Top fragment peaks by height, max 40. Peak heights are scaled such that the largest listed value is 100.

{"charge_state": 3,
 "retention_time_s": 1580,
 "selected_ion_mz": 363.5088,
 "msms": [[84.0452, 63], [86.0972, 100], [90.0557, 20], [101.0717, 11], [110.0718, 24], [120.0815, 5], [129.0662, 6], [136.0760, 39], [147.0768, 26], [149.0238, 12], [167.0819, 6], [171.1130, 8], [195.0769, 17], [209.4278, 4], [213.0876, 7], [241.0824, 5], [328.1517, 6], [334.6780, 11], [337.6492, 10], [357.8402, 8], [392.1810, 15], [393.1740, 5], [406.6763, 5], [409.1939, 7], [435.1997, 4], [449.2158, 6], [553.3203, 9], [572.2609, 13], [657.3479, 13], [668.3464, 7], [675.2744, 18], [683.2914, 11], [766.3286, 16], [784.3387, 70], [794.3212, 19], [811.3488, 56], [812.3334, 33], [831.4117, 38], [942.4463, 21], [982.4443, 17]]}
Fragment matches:
ion	m/z
immonium E-H2O	84.0452
immonium L/I	86.0972
y_1	90.0557
a_1	101.0717
immonium H	110.0718
y_2-H2O	129.0662
immonium Y	136.0760
y_2	147.0768
int(LG)	171.1130
b_2-NH3	241.0824
y_6++	334.6780
b_5-H2O++	337.6492
a_3	393.1740
int(DRH)	409.1939
int(YDR)	435.1997
y_5	553.3203
int(YDRH)	572.2609
y_6	668.3464
b_5-NH3	675.2744
b_6-H2O	811.3488
b_6-NH3	812.3334
y_7	831.4117
b_7	942.4463
b_8-NH3	982.4443
Call: QEYDRHLGA
Confidence in the match: firm, 99%
Elemental formula: C46H69N15O16
Calculated monoisotopic mass: 1087.5047 Da
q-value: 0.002
Precursor neutral mass: 1087.505 Da

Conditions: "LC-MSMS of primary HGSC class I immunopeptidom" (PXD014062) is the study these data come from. Taxonomy: Homo sapiens. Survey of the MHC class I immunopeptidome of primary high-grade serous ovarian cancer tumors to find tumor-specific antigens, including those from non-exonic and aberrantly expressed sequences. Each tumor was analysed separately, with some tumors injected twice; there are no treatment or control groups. Recorded for this sample: material: ovarian tumor tissue; clinical group: high-grade serous ovarian carcinoma; extract: MHC class I immunoprecipitated peptides (W6/32). Protease treatment was omitted before the peptides were measured. The experiment used Q Exactive HF as its mass spectrometer.